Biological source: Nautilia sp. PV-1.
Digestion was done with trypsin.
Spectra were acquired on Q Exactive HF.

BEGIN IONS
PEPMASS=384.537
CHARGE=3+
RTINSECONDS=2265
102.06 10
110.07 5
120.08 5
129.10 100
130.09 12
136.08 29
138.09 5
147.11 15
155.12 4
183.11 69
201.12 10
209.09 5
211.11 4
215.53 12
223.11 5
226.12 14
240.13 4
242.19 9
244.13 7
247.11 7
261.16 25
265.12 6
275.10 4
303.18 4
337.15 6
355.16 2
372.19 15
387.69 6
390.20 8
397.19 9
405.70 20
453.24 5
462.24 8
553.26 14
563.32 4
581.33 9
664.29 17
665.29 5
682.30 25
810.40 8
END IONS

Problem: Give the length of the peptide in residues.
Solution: 9 residues long.

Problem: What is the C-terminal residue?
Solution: K, lysine.

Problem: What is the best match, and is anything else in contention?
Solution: EVLKEYENK, firm, 99%

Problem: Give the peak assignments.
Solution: a1 = 102.06; y1-H2O = 129.10; y1-NH3 = 130.09; Imm-Y = 136.08; y1 = 147.11; a2 = 201.12; b2-H2O = 211.11; int(LK) = 242.19; y2-NH3 = 244.13; y2 = 261.16; y3-H2O = 372.19; y3 = 390.20; y6-NH3++ = 397.19; y6++ = 405.70; y7-H2O++ = 453.24; y7++ = 462.24; y4 = 553.26; b5-H2O = 581.33; y5-H2O = 664.29; y5 = 682.30; y6 = 810.40

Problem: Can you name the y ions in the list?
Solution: y1, y2, y3, y4, y5, y6 and y7.

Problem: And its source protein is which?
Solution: Aspartokinase (NAMH_1214, B9LAF0, Nautilia profundicola), residues 319 to 327.

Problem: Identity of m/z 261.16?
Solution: m/z 261.16 is y2: the last 2 residues (NK), charge 1+.